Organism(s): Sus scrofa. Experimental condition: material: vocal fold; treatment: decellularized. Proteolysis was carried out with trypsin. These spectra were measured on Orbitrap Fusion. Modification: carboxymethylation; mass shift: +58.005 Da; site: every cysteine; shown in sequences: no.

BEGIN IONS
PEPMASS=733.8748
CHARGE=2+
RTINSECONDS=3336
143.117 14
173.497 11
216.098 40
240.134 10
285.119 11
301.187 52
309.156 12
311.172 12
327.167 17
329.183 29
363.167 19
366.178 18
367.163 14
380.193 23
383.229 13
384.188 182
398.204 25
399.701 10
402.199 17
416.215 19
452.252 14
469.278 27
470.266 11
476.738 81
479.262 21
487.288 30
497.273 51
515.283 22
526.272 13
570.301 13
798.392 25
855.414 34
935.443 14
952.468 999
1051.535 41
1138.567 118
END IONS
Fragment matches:
m/z 570.301: y6
m/z 798.392: y8
m/z 399.701: y8^2+
m/z 855.414: y9
m/z 952.468: y10
m/z 476.738: y10^2+
m/z 526.272: y11^2+
m/z 216.098: b3
m/z 329.183: b4
m/z 416.215: b5
m/z 515.283: b6
m/z 1051.535: b12
m/z 1138.567: b13
m/z 935.443: y10-NH3
m/z 311.172: b4-H2O
m/z 398.204: b5-H2O
m/z 497.273: b6-H2O
m/z 301.187: a4
m/z 487.288: a6
Putative peptide: SAGISVPGPMGPSGPR
Confidence: very strong, 99%
PTMs: none
Monoisotopic mass: 1465.7347 Da
Intensity explained: 79%
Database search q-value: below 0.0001
Precursor neutral mass: 1465.735 Da
Order not fixed by the main ion series: S1-G3, P9-M10, G11-P12, G14-R16